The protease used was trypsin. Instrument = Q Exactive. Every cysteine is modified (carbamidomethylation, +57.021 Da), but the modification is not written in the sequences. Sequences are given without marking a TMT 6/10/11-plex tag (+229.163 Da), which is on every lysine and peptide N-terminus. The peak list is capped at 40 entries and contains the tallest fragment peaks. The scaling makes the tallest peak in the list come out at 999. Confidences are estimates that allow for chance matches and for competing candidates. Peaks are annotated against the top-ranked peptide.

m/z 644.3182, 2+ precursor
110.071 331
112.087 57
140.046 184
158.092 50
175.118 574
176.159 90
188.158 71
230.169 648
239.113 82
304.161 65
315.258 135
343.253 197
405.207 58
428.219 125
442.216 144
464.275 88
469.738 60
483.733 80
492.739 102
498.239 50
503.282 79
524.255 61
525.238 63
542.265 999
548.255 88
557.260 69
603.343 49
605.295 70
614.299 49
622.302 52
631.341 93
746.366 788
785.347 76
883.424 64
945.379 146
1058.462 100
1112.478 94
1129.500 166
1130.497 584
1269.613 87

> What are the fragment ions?
110.071 = H immonium, 112.087 = R-NH3 immonium, 158.092 = y1-NH3, 175.118 = y1, 230.169 = whole tag, 239.113 = int. HT, 304.161 = y2, 315.258 = a1, 343.253 = b1, 405.207 = y3, 442.216 = b6^2, 483.733 = b7-H2O^2, 492.739 = b7^2, 503.282 = b2, 524.255 = y4-H2O, 525.238 = y4-NH3, 542.265 = y4, 548.255 = b8-H2O^2, 557.260 = b8^2, 603.343 = a4, 631.341 = b4, 746.366 = b5, 785.347 = y7, 883.424 = b6, 945.379 = y8

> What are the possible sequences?
LCGADHTER
Estimated confidence: 99%